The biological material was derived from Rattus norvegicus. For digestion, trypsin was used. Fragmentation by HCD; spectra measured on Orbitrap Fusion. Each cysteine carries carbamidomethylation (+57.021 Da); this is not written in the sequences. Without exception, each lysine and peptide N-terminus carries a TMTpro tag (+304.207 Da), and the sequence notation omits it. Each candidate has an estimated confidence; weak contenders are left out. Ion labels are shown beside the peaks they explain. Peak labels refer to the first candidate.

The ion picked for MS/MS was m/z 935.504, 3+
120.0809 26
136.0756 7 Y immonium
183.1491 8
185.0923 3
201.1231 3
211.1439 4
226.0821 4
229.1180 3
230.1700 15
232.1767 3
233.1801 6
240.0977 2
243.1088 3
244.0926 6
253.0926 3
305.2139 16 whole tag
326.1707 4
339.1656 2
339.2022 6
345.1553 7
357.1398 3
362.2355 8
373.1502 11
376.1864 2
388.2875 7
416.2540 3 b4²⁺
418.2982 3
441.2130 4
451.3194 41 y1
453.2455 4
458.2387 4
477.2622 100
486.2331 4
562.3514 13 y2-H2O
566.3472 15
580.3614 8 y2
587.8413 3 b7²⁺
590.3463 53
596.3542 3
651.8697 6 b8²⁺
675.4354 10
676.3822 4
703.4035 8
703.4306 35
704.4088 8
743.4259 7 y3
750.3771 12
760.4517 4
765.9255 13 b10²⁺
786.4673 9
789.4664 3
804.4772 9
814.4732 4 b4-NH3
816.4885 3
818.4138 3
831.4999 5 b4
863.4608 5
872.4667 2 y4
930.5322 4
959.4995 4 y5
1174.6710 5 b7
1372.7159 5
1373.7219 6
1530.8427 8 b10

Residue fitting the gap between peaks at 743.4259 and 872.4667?
Taking the difference yields 129.0408, in agreement with glutamate (E), residue mass 129.0426.

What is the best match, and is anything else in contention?
RIQEITEQLDITTSEYEK (prob. 90%)

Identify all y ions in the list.
y1, y2, y3, y4 and y5.